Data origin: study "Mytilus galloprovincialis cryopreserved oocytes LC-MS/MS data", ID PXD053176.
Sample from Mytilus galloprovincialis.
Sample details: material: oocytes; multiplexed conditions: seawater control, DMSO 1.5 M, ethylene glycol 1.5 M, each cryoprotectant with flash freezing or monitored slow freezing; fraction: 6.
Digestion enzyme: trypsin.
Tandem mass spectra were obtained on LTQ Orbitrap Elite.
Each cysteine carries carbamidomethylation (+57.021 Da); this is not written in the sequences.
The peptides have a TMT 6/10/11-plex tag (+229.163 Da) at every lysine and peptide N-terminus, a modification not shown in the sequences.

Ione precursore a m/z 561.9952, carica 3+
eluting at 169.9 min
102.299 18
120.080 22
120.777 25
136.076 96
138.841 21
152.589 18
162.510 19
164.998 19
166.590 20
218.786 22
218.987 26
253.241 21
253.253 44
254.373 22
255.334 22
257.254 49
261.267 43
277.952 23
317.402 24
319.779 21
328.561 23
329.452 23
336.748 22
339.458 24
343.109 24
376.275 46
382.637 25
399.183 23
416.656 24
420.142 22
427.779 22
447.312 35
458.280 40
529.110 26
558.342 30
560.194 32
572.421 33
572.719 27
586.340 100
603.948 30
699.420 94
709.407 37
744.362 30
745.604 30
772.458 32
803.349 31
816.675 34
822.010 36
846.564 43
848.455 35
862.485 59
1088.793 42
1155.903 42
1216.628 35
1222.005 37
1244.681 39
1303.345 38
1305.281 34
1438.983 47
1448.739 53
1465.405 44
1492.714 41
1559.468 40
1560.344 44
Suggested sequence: IDQLYLDFAK (confident, 99%)
Calculated monoisotopic mass: 1682.9649 Da
Precursor error: -0.7 ppm
Matched intensity: 25%
Bonds covered: 7 of 9
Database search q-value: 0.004
Protein: Actinin alpha (MGAL_10B074205, A0A8B6H3U1)
Protein positions: 317-326
Precursor neutral mass: 1682.964 Da
Peaks accounted for:
m/z 120.080: F immonium
m/z 136.076: Y immonium
m/z 376.275: y1
m/z 447.312: y2
m/z 458.280: b2
m/z 558.342: a3
m/z 586.340: b3
m/z 699.420: b4
m/z 709.407: y4
m/z 862.485: b5